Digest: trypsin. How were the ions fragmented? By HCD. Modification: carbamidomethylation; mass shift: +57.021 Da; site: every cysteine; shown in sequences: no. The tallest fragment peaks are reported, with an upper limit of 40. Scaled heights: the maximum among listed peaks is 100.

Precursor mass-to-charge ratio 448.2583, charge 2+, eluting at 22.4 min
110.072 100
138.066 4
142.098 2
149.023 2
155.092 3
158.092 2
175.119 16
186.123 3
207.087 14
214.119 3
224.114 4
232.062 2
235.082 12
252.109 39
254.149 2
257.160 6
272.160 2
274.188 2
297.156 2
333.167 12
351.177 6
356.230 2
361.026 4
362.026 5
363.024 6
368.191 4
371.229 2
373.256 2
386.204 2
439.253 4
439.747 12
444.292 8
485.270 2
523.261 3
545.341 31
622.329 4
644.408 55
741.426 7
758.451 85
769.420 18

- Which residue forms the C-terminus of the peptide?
  The residue is arginine (R).

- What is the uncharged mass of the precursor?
  M = (m/z − 1.00728) × 2 = 894.502 Da.

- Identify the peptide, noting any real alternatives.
  HNVTAVVR (confidence 99%)

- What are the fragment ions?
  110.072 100 imm H
138.066 4 unassigned
142.098 2 unassigned
149.023 2 unassigned
155.092 3 unassigned
158.092 2 y1-NH3
175.119 16 y1
186.123 3 internal-NV-CO
207.087 14 unassigned
214.119 3 internal-NV
224.114 4 a2
232.062 2 unassigned
235.082 12 b2-NH3
252.109 39 b2
254.149 2 internal-VTA-H2O
257.160 6 y2-NH3
272.160 2 internal-VTA
274.188 2 y2
297.156 2 unassigned
333.167 12 b3-H2O
351.177 6 b3
356.230 2 y3-NH3
361.026 4 unassigned
362.026 5 unassigned
363.024 6 unassigned
368.191 4 unassigned
371.229 2 internal-VTAV
373.256 2 y3
386.204 2 internal-NVTA
439.253 4 precursor-H2O 2+
439.747 12 precursor-NH3 2+
444.292 8 y4
485.270 2 unassigned
523.261 3 b5
545.341 31 y5
622.329 4 b6
644.408 55 y6
741.426 7 y7-NH3
758.451 85 y7
769.420 18 unassigned

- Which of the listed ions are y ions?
  y1, y2, y3, y4, y5, y6 and y7.